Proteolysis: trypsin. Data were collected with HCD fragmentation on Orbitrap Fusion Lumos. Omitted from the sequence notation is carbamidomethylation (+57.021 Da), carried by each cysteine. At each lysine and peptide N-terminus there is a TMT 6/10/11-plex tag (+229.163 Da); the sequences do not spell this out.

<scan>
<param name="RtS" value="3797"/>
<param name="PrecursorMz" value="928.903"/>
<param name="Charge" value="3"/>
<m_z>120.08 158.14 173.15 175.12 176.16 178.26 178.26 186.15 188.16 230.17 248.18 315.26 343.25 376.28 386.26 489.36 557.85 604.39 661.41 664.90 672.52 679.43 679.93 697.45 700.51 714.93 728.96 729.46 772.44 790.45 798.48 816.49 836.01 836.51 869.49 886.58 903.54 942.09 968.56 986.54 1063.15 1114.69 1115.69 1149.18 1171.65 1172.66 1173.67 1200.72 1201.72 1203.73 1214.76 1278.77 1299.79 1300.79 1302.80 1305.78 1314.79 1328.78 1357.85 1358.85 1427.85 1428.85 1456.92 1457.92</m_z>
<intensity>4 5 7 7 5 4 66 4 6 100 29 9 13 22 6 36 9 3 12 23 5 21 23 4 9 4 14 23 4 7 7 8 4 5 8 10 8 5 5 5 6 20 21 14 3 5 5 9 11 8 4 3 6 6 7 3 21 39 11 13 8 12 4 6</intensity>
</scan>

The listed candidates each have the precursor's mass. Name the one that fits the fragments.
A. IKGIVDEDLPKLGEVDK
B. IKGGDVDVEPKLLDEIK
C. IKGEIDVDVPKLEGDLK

Option C.

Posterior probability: 0.99
Explained peaks: y1 at 376.28, y2 at 489.36, y3 at 604.39, y4 at 661.41, y5 at 790.45, y6 at 903.54, y8 at 1357.85, y8^2 at 679.43, y9 at 1456.92, y9^2 at 728.96, y11^2 at 836.01, b1 at 343.25, b2 at 700.51, b4 at 886.58, b6 at 1114.69, b6^2 at 557.85, b8 at 1328.78, b8^2 at 664.90, b9 at 1427.85, y5-H2O at 772.44, a1 at 315.26, a2 at 672.52, a8 at 1300.79, internal-PKLE at 697.45, internal-PKLEGD at 869.49, cleaved tag at 230.17, y8^2 M+1 at 679.93, y9^2 M+1 at 729.46, y11^2 M+1 at 836.51, b6 M+1 at 1115.69, y8 M+1 at 1358.85, b9 M+1 at 1428.85, y9 M+1 at 1457.92